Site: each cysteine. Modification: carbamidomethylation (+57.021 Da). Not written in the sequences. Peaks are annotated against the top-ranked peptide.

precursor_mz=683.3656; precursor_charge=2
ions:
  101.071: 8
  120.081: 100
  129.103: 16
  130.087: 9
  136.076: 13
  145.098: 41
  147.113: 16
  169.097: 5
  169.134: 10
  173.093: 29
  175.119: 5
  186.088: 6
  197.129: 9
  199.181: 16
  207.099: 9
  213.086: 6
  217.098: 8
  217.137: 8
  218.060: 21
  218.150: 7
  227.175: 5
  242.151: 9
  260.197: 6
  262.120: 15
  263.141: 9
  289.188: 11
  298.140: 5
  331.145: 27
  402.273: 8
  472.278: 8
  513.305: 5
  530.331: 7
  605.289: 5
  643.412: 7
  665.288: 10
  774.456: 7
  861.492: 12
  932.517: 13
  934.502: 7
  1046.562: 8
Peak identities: 147.113 is y_1 +K, 218.150 is y_2 +A, 289.188 is y_3 +A, 402.273 is y_4 +L, 530.331 is y_5 +Q, 643.412 is y_6 +I, 774.456 is y_7 +M, 861.492 is y_8 +S, 932.517 is y_9 +A, 1046.562 is y_10 +N, 173.093 is b_2 +TA, 129.103 is y_1-H2O, 130.087 is y_1-NH3, 513.305 is y_5-NH3, 145.098 is a_2, 186.088 is NA internal, 242.151 is IQ internal, 262.120 is FN internal, 101.071 is imm(Q), 120.081 is imm(F)
Peptide: TAFNASMIQLAAK (confidence 0.99)
Mods: none | Formula: C60H100N16O18S | Precursor mass error: +3.2 ppm | Intensity explained: 63% | Cleavages seen: 11 of 12 | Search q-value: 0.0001 | Protein match: PpiC domain-containing protein (HMPREF9195_01846, A0AA87TEE2) | Residues the ladder does not order: T1-A2

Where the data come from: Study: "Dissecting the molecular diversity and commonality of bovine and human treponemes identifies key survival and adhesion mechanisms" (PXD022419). Sample conditions: organism: Treponema sp. T19; material: cell pellet. enzyme=trypsin. Mass spectrometer: Q Exactive.